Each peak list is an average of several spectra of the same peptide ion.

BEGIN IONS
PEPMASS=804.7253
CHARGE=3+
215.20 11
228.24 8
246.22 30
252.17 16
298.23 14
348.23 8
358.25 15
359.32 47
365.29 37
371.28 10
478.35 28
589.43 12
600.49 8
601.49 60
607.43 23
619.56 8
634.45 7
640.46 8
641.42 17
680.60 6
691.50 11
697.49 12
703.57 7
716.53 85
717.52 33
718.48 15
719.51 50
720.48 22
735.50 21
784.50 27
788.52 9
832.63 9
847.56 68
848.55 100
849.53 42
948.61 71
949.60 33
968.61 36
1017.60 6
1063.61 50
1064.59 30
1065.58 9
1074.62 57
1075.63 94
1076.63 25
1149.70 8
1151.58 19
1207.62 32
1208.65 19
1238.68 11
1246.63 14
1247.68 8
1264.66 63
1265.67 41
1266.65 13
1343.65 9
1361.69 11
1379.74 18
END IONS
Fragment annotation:
246.22: y(2) +AR
359.32: y(3) +L
601.49: y(5) +EI
716.53: y(6) +D
847.56: y(7) +M
948.61: y(8) +T
1063.61: y(9) +D
1207.62: y(11) +GS
1264.66: y(12) +G
365.29: b(3) +LHN
478.35: b(4) +L
719.51: b(6) +QI
848.55: b(7) +E
228.24: y(2)-H2O
1246.63: y(12)-H2O
1361.69: y(13)-NH3
348.23: b(3)-NH3
589.43: b(5)-NH3
1017.60: b(8)-NH3
691.50: a(6)
717.52: y(6)+i
720.48: b(6)+i
849.53: b(7)+i
949.60: y(8)+i
1064.59: y(9)+i
1208.65: y(11)+i
1265.67: y(12)+i
Suggested sequence: LHNLQIEWNGGSDTMDEILAR - very strong, 99%
Elemental formula: C103H162N30O35S
Explained intensity: 65%
Cleavages seen: 13 of 20

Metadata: Sample origin: Zea mays. Fragmented by HCD. MS2 resolution: low (0.5 m/z tolerance).